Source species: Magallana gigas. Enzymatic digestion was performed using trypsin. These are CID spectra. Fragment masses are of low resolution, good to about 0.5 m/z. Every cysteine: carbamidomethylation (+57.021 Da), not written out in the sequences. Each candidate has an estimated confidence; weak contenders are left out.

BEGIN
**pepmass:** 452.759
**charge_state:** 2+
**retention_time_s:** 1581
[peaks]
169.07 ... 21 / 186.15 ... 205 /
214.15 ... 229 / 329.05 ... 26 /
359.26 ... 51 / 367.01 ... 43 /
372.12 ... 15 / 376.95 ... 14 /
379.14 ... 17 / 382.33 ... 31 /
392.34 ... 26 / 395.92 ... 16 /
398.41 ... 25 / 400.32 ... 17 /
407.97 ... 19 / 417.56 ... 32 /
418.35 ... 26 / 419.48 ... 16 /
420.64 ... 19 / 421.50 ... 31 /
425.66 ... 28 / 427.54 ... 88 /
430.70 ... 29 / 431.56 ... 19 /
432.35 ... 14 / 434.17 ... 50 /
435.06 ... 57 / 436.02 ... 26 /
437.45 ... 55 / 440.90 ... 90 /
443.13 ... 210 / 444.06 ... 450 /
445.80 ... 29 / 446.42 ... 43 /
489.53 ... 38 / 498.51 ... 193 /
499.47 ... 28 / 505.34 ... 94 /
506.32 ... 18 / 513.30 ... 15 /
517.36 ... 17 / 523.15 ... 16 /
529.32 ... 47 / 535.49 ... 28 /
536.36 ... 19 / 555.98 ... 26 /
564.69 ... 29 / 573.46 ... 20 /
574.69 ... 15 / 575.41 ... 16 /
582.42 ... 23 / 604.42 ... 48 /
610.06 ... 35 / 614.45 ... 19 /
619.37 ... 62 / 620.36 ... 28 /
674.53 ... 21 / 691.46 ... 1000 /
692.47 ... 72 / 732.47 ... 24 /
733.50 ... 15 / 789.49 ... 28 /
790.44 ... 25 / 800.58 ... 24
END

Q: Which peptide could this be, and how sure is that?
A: {"NVSVITGSK": "secure"}

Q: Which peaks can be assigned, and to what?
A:
- y4, 392.34
- y5, 505.34
- y6, 604.42
- y7, 691.46
- b2, 214.15
- b4-H2O, 382.33
- a2, 186.15
- prec-H2O++, 444.06
- y5 13C, 506.32
- y7 13C, 692.47

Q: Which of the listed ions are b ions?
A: b2.

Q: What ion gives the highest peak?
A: The peak at m/z 691.46 is assigned to y7, which represents the last 7 residues (SVITGSK), charge 1+.

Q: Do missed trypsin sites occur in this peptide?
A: None were missed.